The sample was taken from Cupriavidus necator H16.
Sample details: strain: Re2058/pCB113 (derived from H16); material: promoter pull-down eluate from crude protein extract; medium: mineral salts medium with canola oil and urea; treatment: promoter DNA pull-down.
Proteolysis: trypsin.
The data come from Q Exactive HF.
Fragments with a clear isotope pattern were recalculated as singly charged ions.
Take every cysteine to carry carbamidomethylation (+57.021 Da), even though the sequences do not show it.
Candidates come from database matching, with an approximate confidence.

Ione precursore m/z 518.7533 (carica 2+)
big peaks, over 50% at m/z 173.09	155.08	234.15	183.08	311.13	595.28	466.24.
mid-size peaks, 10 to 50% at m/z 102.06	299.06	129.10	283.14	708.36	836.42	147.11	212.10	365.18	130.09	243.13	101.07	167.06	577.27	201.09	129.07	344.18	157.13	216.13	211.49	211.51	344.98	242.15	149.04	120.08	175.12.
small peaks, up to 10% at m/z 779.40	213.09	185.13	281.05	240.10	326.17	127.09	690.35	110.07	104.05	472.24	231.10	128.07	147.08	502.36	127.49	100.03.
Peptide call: EAGALETMSK
P(correct): 0.99
Mods: none
Formula: C42H73N11O17S
Calculated mass: 1035.4907 Da
Error: +1.3 ppm
Intensity explained: 72%
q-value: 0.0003
From protein: Small ribosomal subunit protein uS2 (rpsB, Q0KA16)
Location: 121-130
Protein's organism: Cupriavidus necator
Measured neutral mass: 1035.492 Da
Residues whose order the peaks leave open: E1-A2
Fragment assignments: 147.11 y1; 234.15 y2; 365.18 y3; 466.24 y4; 595.28 y5; 708.36 y6; 779.40 y7; 836.42 y8; 201.09 b2; 129.10 y1-H2O; 130.09 y1-NH3; 216.13 y2-H2O; 577.27 y5-H2O; 690.35 y6-H2O; 183.08 b2-H2O; 240.10 b3-H2O; 311.13 b4-H2O; 102.06 a1; 173.09 a2; 101.07 internal AG-CO; 129.07 internal AG; 157.13 internal AL-CO; 185.13 internal AL; 213.09 internal ET-H2O; 231.10 internal ET; 242.15 internal GAL; 243.13 internal LE; 326.17 internal LET-H2O; 344.18 internal LET; 104.05 Imm-M